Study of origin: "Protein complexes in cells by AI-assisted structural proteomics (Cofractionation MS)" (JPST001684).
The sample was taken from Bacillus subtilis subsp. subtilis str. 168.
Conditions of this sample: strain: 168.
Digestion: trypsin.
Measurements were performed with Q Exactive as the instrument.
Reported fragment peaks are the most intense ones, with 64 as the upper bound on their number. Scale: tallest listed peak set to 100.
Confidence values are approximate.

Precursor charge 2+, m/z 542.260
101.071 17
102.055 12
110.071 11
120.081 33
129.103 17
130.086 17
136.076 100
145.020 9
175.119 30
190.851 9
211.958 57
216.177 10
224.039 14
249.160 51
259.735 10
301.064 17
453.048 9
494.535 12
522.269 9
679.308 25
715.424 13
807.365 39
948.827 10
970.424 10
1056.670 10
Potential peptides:
#1 LYQE[Methyl]MTER [tentative]
#2 LYQEMTE[Methyl]R [tentative]
Organism: Bacillus subtilis
Fragment matches, assuming the first: 175.119 y1+; 807.365 y6+; 970.424 y7+; 679.308 b5+; 249.160 a2+; 101.071 Q immonium; 102.055 E immonium; 136.076 Y immonium